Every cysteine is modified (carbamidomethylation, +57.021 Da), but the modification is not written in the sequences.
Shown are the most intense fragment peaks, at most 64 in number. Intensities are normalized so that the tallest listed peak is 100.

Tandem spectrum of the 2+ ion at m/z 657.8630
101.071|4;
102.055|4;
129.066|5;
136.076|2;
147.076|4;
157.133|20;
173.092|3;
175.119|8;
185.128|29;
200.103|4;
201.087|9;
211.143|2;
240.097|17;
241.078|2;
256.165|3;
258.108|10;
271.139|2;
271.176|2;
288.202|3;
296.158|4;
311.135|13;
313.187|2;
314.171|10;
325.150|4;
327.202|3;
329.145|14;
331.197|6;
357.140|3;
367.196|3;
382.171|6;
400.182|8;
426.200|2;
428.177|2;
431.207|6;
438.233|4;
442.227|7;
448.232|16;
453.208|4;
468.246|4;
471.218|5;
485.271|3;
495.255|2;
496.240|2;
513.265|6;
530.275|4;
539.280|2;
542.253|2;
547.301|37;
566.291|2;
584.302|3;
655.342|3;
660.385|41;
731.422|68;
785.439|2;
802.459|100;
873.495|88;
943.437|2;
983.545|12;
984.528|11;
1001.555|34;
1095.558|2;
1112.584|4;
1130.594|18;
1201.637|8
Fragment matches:
  175.12 y1
  288.20 y2
  448.23 y3
  547.30 y4
  660.39 y5
  731.42 y6
  802.46 y7
  873.50 y8
  1001.56 y9
  1130.59 y10
  1201.64 y11
  185.13 b2
  314.17 b3
  442.23 b4
  513.27 b5
  584.30 b6
  655.34 b7
  271.18 y2-NH3
  431.21 y3-NH3
  530.28 y4-NH3
  785.44 y7-NH3
  984.53 y9-NH3
  1112.58 y10-H2O
  296.16 b3-H2O
  495.26 b5-H2O
  496.24 b5-NH3
  566.29 b6-H2O
  157.13 a2
  485.27 a5
  173.09 int(AE-CO)
  200.10 int(QA)
  201.09 int(AE)
  240.10 int(EQ-H2O)
  256.17 int(AAI)
  258.11 int(EQ)
  271.14 int(QAA)
  311.14 int(AEQ-H2O)
  327.20 int(AAAI)
  329.15 int(AEQ)
  400.18 int(AEQA)
  101.07 Imm-Q
  102.06 Imm-E
Call: LAEQAAAIVCLR
Estimated confidence: secure, 99%
Theoretical neutral mass: 1313.7126 Da; Error: -0.8 ppm; Matched intensity: 89%; Neutral mass: 1313.711 Da; Order not fixed by the main ion series: none

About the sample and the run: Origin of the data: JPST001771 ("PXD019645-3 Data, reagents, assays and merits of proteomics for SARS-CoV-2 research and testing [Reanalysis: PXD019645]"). Experimental condition: material: cells. Proteins were cut into peptides with trypsin. Note that the instrument was Orbitrap Fusion Lumos.